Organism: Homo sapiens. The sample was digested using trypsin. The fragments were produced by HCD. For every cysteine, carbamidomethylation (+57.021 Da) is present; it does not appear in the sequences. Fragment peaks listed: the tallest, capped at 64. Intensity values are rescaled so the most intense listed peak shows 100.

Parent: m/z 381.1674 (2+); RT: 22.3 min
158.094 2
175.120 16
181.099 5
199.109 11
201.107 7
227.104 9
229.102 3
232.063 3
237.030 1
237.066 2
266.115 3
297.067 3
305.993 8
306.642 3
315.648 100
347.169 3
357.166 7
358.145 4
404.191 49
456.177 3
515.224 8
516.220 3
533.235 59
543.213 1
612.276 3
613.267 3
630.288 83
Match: MPEGGDR
Posterior probability: 99%
Modifications: none | Explained intensity: 91% | Bonds covered: 5 of 6 | Protein's organism: Homo sapiens | Precursor neutral mass: 760.320 Da | Residues whose order the peaks leave open: G5-D6
Marked peaks: 158.09: y1-NH3+; 175.12: y1+; 199.11: int PE-CO; 201.11: a2+; 227.10: int PE; 229.10: b2+; 306.64: y6-H2O++; 315.65: y6++; 347.17: y3+; 358.15: b3+; 404.19: y4+; 456.18: int PEGGD; 515.22: y5-H2O+; 533.24: y5+; 612.28: y6-H2O+; 613.27: y6-NH3+; 630.29: y6+